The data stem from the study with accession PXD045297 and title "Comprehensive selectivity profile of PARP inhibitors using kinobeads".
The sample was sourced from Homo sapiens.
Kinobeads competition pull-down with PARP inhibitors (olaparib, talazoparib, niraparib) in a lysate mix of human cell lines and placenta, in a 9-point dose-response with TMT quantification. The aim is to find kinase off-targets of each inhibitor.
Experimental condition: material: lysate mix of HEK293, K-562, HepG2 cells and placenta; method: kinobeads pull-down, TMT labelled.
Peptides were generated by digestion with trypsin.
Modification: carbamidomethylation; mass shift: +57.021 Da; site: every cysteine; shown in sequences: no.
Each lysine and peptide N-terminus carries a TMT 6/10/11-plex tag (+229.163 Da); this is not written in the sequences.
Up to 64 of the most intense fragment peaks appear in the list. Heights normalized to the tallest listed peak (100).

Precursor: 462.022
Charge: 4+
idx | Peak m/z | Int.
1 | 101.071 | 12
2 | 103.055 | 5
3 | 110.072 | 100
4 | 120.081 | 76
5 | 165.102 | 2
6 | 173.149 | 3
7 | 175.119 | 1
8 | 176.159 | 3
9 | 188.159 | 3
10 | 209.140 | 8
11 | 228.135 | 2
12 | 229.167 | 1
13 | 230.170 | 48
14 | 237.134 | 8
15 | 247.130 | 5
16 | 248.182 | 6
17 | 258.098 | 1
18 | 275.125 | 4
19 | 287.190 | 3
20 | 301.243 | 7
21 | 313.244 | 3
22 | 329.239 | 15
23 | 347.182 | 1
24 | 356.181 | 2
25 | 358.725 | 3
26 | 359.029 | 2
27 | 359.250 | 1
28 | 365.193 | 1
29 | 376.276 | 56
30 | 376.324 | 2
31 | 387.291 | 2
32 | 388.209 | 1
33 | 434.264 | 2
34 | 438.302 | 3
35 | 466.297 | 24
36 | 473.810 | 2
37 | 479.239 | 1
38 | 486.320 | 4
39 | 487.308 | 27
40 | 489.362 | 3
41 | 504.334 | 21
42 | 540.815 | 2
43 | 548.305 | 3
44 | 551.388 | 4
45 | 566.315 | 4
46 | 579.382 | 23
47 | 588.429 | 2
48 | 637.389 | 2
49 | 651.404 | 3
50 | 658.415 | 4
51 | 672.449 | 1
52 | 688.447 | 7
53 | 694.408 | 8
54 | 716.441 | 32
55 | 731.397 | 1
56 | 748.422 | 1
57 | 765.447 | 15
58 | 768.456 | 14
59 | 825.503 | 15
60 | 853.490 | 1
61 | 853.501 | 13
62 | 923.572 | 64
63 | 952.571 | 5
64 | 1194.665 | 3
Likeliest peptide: VHLHHVQNFQK - 0.99
Calculated mass: 1844.0575 Da
Explained intensity: 79%
Source protein: Cholesterol side-chain cleavage enzyme, mitochondrial (CYP11A1, P05108)
Species: Homo sapiens
Observed mass: 1844.059 Da
Ion assignments: {"101.071": "immonium Q", "110.072": "immonium H", "120.081": "immonium F", "209.140": "internal HV-CO", "228.135": "internal VQ", "230.170": "cleaved tag", "237.134": "internal HV", "247.130": "internal HH-CO", "275.125": "internal HH", "301.243": "a1", "329.239": "b1", "358.725": "b4(2+)", "359.250": "y1-NH3", "365.193": "internal HVQ", "376.276": "y1", "388.209": "internal HLH", "438.302": "a2", "466.297": "b2", "479.239": "internal HVQN", "486.320": "y2-H2O", "487.308": "y2-NH3", "504.334": "y2", "540.815": "b7(2+)", "551.388": "a3", "579.382": "b3", "651.404": "y3", "688.447": "a4", "716.441": "b4", "748.422": "y4-NH3", "765.447": "y4", "825.503": "a5", "853.501": "b5", "952.571": "b6", "1194.665": "b8"}